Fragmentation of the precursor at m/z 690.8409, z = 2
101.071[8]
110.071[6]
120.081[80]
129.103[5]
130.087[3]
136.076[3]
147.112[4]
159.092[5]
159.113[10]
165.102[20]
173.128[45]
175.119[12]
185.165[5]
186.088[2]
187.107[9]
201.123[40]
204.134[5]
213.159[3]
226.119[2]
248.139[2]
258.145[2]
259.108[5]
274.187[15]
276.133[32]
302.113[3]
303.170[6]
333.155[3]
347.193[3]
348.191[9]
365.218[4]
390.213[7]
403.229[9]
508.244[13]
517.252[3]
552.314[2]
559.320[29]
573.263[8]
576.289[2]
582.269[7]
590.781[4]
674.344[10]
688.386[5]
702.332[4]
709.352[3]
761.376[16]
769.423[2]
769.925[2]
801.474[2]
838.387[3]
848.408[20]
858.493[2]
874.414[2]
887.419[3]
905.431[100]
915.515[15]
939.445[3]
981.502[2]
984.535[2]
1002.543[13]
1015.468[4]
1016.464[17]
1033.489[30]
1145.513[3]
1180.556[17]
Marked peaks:
y9: 905.431
Imm-F: 120.081
a2: 173.128
b2: 201.123
internal-FQ: 276.133
y10: 1033.489
y5: 559.320
y8: 848.408
y10-17: 1016.464
y11: 1180.556
y7: 761.376
y2: 274.187
y10-18^2+: 508.244
y1: 175.119
y6: 674.344
y3: 403.229
b3: 348.191
Imm-Q: 101.071
y11-17^2+: 582.269
y11^2+: 590.781
y9-18: 887.419
internal-FQG: 333.155
y10^2+: 517.252
internal-QG: 186.088
internal-FQ-28: 248.139
Peptide: SLFQGSSDGVEVR
How sure: 0.99
Close rivals: nothing close
Monoisotopic mass: 1379.6681 Da | Error: -0.6 ppm | Bond coverage: 10 of 12 | Protein match: Translation initiation factor eIF2B subunit epsilon (EIF2B5, Q13144) | Location: 229-241 | Observed mass: 1379.667 Da

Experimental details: The sample derives from Homo sapiens. Sample details: run type: fraction series; strain: Hep3B; material: cells; health: hepatocellular carcinoma; method: Q Exactive, data-dependent LC-MS/MS; fraction: fraction 1. The fragments were produced by HCD.